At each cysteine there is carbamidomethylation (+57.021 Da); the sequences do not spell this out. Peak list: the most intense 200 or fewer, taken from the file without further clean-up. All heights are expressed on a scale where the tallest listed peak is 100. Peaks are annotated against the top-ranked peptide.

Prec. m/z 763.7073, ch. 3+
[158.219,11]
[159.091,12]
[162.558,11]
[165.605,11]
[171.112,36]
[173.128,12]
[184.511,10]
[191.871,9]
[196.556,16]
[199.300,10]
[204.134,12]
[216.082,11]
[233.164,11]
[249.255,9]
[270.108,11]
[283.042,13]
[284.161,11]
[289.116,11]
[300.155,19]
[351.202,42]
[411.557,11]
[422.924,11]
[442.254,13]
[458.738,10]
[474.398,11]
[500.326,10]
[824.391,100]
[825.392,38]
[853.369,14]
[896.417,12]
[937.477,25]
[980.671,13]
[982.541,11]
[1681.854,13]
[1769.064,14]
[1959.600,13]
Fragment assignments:
y_2+	204.134
y_3+	351.202
y_7+	824.391
y_8+	937.477
b_2+	171.112
b_3+	300.155
y_7+ isotope	825.392
Top hit: VAESLADDVDSHIIPFNDFGK
Confidence: fairly confident, 90%
Molecular formula: C102H153N25O35 | Precursor mass error: +1.7 ppm | Cleavages seen: 6 of 20 | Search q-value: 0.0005 | Protein: carnitine O-palmitoyltransferase (CPT1A, A0A671XSC0) | Taxon: Sparus aurata | Observed mass: 2288.100 Da | Residues the ladder does not order: V1-A2, S4-I13, P15-D18, G20-K21

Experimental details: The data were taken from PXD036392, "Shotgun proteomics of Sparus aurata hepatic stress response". Organism: Sparus aurata. Sample conditions: material: liver; trial: net handling; time: 45 days. Protein digestion was performed with trypsin. MS instrument: Q Exactive.